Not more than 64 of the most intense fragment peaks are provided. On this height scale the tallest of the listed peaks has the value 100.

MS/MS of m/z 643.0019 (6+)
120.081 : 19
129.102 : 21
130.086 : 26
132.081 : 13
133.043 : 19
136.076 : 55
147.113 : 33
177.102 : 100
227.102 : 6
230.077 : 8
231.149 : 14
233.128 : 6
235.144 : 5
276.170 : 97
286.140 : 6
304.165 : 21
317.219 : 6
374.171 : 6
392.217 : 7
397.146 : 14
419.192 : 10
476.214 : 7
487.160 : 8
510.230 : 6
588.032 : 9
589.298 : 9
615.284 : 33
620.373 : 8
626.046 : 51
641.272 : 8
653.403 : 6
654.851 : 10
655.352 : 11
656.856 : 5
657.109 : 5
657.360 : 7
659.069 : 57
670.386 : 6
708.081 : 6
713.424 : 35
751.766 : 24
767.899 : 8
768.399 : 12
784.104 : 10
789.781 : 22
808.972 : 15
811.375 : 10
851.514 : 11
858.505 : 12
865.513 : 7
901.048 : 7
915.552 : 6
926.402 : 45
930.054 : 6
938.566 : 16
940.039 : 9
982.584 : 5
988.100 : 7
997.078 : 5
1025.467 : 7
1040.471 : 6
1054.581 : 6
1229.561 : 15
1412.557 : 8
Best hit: [+57.0215]-FVDGLMIHSGDPC[+57.0215]NDYVNTATRHVLLRQGVLGIK
How sure: very low
Fragment matches: imm(F) at 120.08 | y1-H2O at 129.10 | y1-NH3 at 130.09 | imm(C(cam)) at 133.04 | imm(Y) at 136.08 | y1 at 147.11 | a1 at 177.10 | int(ND) at 230.08 | a2 at 276.17 | int(DGL) at 286.14 | b2 at 304.17 | y3 at 317.22 | int(HSGD) at 397.15 | b3 at 419.19 | b4 at 476.21 | int(DPC[+57.0215]N) at 487.16 | y16+++ at 588.03 | b5 at 589.30 | b11++ at 615.28 | y17+++ at 626.05 | y18+++ at 659.07 | y19+++ at 713.42 | y20+++ at 751.77 | y21+++ at 789.78 | y17-NH3++ at 930.05 | y17++ at 938.57 | y18++ at 988.10 | b11 at 1229.56

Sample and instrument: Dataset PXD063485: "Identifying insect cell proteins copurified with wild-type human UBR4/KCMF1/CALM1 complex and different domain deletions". Sample origin: Trichoplusia ni. Digest: trypsin. Acquisition details: instrument Orbitrap Exploris 480, fragmentation HCD.